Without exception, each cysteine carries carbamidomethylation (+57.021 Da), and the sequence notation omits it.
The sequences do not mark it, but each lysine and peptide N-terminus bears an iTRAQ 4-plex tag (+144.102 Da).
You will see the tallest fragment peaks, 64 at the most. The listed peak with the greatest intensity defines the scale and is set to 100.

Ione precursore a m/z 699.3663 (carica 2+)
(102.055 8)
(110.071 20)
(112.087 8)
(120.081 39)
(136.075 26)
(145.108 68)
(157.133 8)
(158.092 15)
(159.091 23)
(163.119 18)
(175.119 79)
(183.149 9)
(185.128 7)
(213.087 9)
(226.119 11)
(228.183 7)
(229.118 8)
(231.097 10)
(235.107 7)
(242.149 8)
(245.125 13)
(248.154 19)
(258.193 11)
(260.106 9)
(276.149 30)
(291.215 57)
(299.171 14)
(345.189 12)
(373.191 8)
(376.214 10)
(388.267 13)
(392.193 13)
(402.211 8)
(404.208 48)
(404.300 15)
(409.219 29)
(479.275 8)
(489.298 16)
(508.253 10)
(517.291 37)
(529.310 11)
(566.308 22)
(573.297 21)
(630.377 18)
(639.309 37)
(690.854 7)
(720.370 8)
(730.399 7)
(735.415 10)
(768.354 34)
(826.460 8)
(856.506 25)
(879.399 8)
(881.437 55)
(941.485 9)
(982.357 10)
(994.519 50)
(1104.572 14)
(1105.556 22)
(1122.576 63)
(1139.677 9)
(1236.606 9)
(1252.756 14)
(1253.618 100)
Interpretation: MQLLETEFSR
P(correct): 99%
Also possible: none close
Calculated monoisotopic mass: 1396.7142 Da | Mass error: +2.7 ppm | Share of listed intensity explained: 57% | Bond coverage: 7 of 9 | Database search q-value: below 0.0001 | Source protein: Mitotic spindle assembly checkpoint protein MAD1 (Mad1l1, Q9WTX8) | Position in protein: 674-683 | Taxon: Mus musculus | Observed mass: 1396.718 Da | Order not fixed by the main ion series: T6-E7, F8-S9
Annotation:
* 102.055 = Imm-E
* 112.087 = Imm-R-NH3
* 120.081 = Imm-F
* 145.108 = tag ion
* 158.092 = y1-NH3
* 175.119 = y1
* 213.087 = internal-ET-H2O
* 231.097 = internal-ET
* 235.107 = internal-FS
* 242.149 = internal-QL
* 245.125 = y2-NH3
* 248.154 = a1
* 276.149 = b1
* 376.214 = a2
* 392.193 = y3-NH3
* 404.208 = b2
* 409.219 = y3
* 489.298 = a3
* 517.291 = b3
* 630.377 = b4
* 639.309 = y5
* 690.854 = p-NH3++
* 768.354 = y6
* 881.437 = y7
* 994.519 = y8
* 1104.572 = y9-H2O
* 1105.556 = y9-NH3
* 1122.576 = y9

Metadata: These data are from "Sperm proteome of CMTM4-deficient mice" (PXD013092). The sample was sourced from Mus musculus. Sample conditions: material: sperm; itraq mix: Cmtm4 knockout and wild type. Proteolysis: trypsin. Spectra were acquired on Q Exactive.